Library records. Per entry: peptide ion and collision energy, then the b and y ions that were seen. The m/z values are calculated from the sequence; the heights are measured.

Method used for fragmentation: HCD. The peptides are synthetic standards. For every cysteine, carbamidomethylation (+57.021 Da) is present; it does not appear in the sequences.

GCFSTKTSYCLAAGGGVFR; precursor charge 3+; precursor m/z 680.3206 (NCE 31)
[175.119, 16] "y(1)" / [218.059, 27] "b(2)" / [322.187, 3] "y(2)" / [365.128, 7] "b(3)" / [478.277, 6] "y(4)"
[516.726, 3] "b(9)++" / [535.299, 25] "y(5)" / [592.320, 98] "y(6)" / [596.742, 4] "b(10)++" / [653.284, 4] "b(11)++"
[663.357, 100] "y(7)" / [681.302, 4] "b(6)" / [734.394, 78] "y(8)" / [743.877, 5] "y(14)++" / [782.350, 4] "b(7)"
[794.401, 4] "y(15)++" / [837.917, 7] "y(16)++" / [847.478, 24] "y(9)" / [869.382, 4] "b(8)" / [911.451, 13] "y(17)++"
[1007.509, 9] "y(10)" / [1032.446, 8] "b(9)" / [1170.572, 3] "y(11)" / [1192.476, 13] "b(10)" / [1257.604, 4] "y(12)"
[1305.560, 2] "b(11)" / [1358.652, 4] "y(13)"

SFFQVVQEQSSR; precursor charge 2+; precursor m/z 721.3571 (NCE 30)
[175.119, 8] "y(1)" / [235.108, 33] "b(2)" / [262.151, 5] "y(2)" / [349.183, 10] "y(3)" / [382.176, 13] "b(3)"
[417.209, 3] "y(7)++" / [477.242, 14] "y(4)" / [510.235, 13] "b(4)" / [604.307, 2] "y(10)++" / [606.284, 22] "y(5)"
[609.303, 10] "b(5)" / [708.372, 2] "b(6)" / [734.343, 56] "y(6)" / [833.411, 100] "y(7)" / [836.430, 1] "b(7)"
[932.480, 70] "y(8)" / [1060.538, 30] "y(9)" / [1207.607, 15] "y(10)"

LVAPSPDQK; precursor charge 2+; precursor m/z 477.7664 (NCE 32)
[147.113, 2] "y(1)" / [213.160, 100] "b(2)" / [244.129, 1] "y(4)++" / [275.171, 22] "y(2)" / [284.197, 13] "b(3)"
[287.645, 2] "y(5)++" / [336.172, 45] "y(6)++" / [371.690, 10] "y(7)++" / [390.198, 4] "y(3)" / [487.251, 67] "y(4)"
[574.283, 30] "y(5)" / [671.336, 86] "y(6)" / [742.373, 99] "y(7)" / [841.441, 8] "y(8)"

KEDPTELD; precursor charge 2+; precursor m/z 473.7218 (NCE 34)
[134.045, 86] "y(1)" / [247.129, 57] "y(2)" / [258.145, 6] "b(2)" / [286.140, 2] "b(5)++" / [373.172, 45] "b(3)"
[470.225, 4] "b(4)" / [571.272, 14] "b(5)" / [574.272, 3] "y(5)" / [700.315, 100] "b(6)" / [813.399, 11] "b(7)"

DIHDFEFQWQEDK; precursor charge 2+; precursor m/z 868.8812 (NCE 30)
[147.113, 27] "y(1)" / [229.118, 2] "b(2)" / [262.140, 49] "y(2)" / [366.177, 88] "b(3)" / [391.182, 32] "y(3)"
[481.204, 70] "b(4)" / [519.241, 35] "y(4)" / [609.764, 1] "b(9)++" / [628.273, 26] "b(5)" / [705.320, 56] "y(5)"
[738.315, 4] "b(11)++" / [754.826, 100] "y(11)++" / [757.315, 43] "b(6)" / [811.368, 11] "y(12)++" / [833.379, 16] "y(6)"
[904.384, 22] "b(7)" / [980.447, 34] "y(7)" / [1032.442, 29] "b(8)" / [1109.490, 23] "y(8)" / [1218.521, 10] "b(9)"
[1256.558, 40] "y(9)" / [1346.580, 6] "b(10)" / [1371.585, 53] "y(10)" / [1475.623, 2] "b(11)" / [1508.644, 7] "y(11)"
[1590.650, 2] "b(12)"

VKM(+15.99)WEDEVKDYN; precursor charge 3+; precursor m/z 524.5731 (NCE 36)
[133.061, 100] "y(1)" / [228.171, 62] "b(2)" / [270.127, 8] "y(4)++" / [281.146, 6] "b(4)++" / [296.124, 16] "y(2)"
[375.206, 24] "b(3)" / [403.181, 7] "b(6)++" / [411.151, 6] "y(3)" / [539.246, 80] "y(4)" / [561.285, 16] "b(4)"
[638.314, 45] "y(5)" / [638.798, 11] "b(10)++" / [690.328, 7] "b(5)" / [767.357, 13] "y(6)" / [805.355, 17] "b(6)"
[882.384, 15] "y(7)" / [934.398, 17] "b(7)"

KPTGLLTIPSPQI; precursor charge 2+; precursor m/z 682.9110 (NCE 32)
[132.102, 4] "y(1)" / [226.155, 5] "b(2)" / [260.160, 7] "y(2)" / [327.203, 2] "b(3)" / [357.213, 100] "y(3)"
[444.245, 7] "y(4)" / [497.308, 7] "b(5)" / [541.298, 23] "y(5)" / [553.334, 2] "b(11)++" / [610.392, 11] "b(6)"
[617.364, 2] "b(12)++" / [654.382, 4] "y(6)" / [711.440, 19] "b(7)" / [824.524, 66] "b(8)" / [921.577, 2] "b(9)"
[1008.609, 32] "b(10)"

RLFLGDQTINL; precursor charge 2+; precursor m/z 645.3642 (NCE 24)
[132.102, 3] "y(1)" / [246.145, 56] "y(2)" / [270.192, 2] "b(2)" / [359.229, 4] "y(3)" / [415.730, 4] "b(7)++"
[417.261, 4] "b(3)" / [466.253, 21] "b(8)++" / [522.795, 6] "b(9)++" / [530.345, 9] "b(4)" / [579.817, 9] "b(10)++"
[587.366, 3] "b(5)" / [702.393, 8] "b(6)" / [830.452, 16] "b(7)" / [873.468, 2] "y(8)" / [931.500, 45] "b(8)"
[1044.584, 100] "b(9)" / [1158.627, 8] "b(10)"